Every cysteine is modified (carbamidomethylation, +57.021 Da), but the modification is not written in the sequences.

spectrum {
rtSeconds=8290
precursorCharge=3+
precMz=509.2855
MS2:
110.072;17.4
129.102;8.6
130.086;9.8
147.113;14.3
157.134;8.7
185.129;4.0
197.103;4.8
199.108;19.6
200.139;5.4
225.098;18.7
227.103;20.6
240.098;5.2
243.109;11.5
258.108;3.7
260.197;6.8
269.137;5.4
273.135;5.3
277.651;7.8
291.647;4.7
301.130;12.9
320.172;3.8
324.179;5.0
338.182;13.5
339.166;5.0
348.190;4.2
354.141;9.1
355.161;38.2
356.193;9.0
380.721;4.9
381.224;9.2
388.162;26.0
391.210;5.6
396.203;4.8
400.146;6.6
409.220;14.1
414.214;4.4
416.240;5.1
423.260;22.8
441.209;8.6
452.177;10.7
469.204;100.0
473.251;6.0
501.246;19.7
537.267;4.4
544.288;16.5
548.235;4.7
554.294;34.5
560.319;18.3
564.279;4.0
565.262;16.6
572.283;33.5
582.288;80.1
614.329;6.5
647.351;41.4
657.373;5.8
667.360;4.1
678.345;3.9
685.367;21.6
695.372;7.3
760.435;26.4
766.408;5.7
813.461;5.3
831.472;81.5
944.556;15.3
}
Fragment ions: imm H at 110.07 | y1-18 at 129.10 | y1-17 at 130.09 | y1 at 147.11 | internal-IA-28 at 157.13 | internal-IA at 185.13 | internal-SH-28 at 197.10 | a2 at 199.11 | internal-SH at 225.10 | b2 at 227.10 | internal-EQ-18 at 240.10 | internal-QN at 243.11 | internal-EQ at 258.11 | y2 at 260.20 | internal-HY-28 at 273.14 | internal-HY at 301.13 | internal-LSH-18 at 320.17 | y5^2 at 324.18 | internal-LSH at 338.18 | b3 at 355.16 | internal-QNL at 356.19 | y6^2 at 380.72 | internal-SHY at 388.16 | internal-ALSH at 409.22 | internal-HYL at 414.21 | y7^2 at 416.24 | y3 at 423.26 | a4 at 441.21 | b4-17 at 452.18 | b4 at 469.20 | internal-LSHY at 501.25 | a5 at 554.29 | y4 at 560.32 | b5-18 at 564.28 | b5-17 at 565.26 | b5 at 582.29 | y5 at 647.35 | b6-17 at 678.35 | b6 at 695.37 | y6 at 760.44 | b7 at 766.41 | y7-18 at 813.46 | y7 at 831.47 | y8 at 944.56
Candidates, best first:
1) PEQNLIALSHYLK 0.99
Modified residues: none | Monoisotopic mass: 1524.8300 Da | Precursor error: +3.0 ppm | Explained intensity: 82% | From protein: Quinone-reactive Ni/Fe-hydrogenase large chain (NAMH_0575, B9L8N3) | Location: 186-198 | Observed mass: 1524.835 Da | Specificity: one end was not made by the enzyme | Residues whose order the peaks leave open: P1-E2

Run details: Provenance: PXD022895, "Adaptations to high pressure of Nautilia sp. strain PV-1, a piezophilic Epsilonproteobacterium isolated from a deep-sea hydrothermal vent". Sample organism: Nautilia sp. PV-1. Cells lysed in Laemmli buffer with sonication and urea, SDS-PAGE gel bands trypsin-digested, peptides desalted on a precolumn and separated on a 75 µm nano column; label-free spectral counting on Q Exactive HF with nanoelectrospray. Conditions of this sample: strain: PV-1; material: cells; genome: NZ_CP026530. Cleaved with trypsin. Data were collected on Q Exactive HF.